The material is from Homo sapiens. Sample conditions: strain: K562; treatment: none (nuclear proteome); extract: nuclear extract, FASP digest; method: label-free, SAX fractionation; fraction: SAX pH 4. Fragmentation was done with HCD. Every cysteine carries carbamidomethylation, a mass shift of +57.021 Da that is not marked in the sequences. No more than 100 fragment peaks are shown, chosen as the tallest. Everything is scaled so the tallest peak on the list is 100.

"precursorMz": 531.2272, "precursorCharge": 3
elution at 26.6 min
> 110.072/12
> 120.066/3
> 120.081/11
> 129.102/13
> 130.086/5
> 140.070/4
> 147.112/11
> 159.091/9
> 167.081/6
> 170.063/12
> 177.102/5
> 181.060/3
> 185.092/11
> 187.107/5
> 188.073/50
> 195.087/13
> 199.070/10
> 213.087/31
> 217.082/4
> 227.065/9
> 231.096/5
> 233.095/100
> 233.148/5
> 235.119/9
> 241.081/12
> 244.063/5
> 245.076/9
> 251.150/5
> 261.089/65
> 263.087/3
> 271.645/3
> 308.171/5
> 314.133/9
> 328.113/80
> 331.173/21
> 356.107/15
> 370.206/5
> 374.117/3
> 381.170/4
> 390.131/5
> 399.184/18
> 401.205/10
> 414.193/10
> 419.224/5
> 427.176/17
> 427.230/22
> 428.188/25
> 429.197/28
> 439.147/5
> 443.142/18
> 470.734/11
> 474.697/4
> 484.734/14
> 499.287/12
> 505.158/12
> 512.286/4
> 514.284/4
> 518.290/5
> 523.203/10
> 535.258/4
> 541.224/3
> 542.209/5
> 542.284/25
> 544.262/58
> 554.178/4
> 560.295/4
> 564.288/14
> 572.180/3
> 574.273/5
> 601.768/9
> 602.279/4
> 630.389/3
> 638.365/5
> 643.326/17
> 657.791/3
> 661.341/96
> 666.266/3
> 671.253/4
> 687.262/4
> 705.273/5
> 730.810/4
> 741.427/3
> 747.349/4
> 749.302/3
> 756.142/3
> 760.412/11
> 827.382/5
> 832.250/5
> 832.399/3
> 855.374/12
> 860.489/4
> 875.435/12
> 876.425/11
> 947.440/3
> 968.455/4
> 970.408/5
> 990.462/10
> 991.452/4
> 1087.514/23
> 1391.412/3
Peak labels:
- imm(H), 110.07
- y1, 120.07
- int. DP-CO, 185.09
- int. HG, 195.09
- int. DP, 213.09
- int. ED-CO, 217.08
- int. ED-H2O, 227.07
- a2, 233.10
- y2, 233.15
- int. PH, 235.12
- int. ED, 245.08
- int. HI, 251.15
- b2, 261.09
- int. GHI, 308.17
- int. DPD, 328.11
- y6^2+, 331.17
- int. EED-H2O, 356.11
- y3, 370.21
- int. EED, 374.12
- b3, 390.13
- y4, 427.23
- int. PHGH, 429.20
- int. DPDD, 443.14
- b4, 505.16
- y10-H2O^2+, 535.26
- int. PHGHI, 542.28
- y10^2+, 544.26
- y5, 564.29
- y11^2+, 601.77
- y6-H2O, 643.33
- y6, 661.34
- b12-H2O^2+, 671.25
- y13^2+, 730.81
- y7, 760.41
- y8, 875.44
- y9, 990.46
- y10, 1087.51
Sequence: MEEDPDDVPHGHIT (99%)
Chemical formula: C66H98N18O26S
Matched intensity: 63%
Neutral mass: 1590.660 Da